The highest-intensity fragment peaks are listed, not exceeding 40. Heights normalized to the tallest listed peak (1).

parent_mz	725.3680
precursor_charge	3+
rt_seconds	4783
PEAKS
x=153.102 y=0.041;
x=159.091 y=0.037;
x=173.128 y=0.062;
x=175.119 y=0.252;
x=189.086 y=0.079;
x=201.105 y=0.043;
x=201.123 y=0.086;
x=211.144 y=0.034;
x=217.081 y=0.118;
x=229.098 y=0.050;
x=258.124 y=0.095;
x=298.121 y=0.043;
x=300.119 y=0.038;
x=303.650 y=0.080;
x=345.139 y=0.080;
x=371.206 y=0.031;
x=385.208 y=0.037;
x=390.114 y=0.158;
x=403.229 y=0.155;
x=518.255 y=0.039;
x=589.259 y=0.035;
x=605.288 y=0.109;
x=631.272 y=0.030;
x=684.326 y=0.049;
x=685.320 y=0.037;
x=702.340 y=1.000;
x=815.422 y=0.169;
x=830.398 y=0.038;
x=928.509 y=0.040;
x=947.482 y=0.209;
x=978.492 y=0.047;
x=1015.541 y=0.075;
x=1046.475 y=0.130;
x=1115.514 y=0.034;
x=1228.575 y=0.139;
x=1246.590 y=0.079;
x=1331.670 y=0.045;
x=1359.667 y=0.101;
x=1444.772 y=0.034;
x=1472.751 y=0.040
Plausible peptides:
#1 SEQLTDRSEISLLPSDIDR, firm
Molecular formula: C90H152N26O36
Calculated mass: 2173.0863 Da
Precursor error: -1.9 ppm
Precursor neutral mass: 2173.082 Da
Residues whose order the peaks leave open: S1-E2, L4-R7, S8-E9, I17-D18
Explained peaks: 173.128 (int(IS-CO)), 175.119 (y1), 189.086 (a2), 201.123 (int(IS)), 211.144 (int(LP)), 217.081 (b2), 300.119 (int(PSD)), 345.139 (b3), 403.229 (y3), 518.255 (y4), 605.288 (y5), 684.326 (y6-H2O), 685.320 (y6-NH3), 702.340 (y6), 815.422 (y7), 830.398 (b7), 928.509 (y8), 1015.541 (y9), 1046.475 (b9), 1228.575 (b11-H2O), 1246.590 (b11), 1331.670 (a12), 1359.667 (b12), 1472.751 (b13)

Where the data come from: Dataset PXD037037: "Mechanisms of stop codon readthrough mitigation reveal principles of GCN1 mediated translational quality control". Species in the dataset: Caenorhabditis elegans and Homo sapiens. The peptides result from digestion with trypsin. MS2 spectra: HCD, acquired on Q Exactive HF.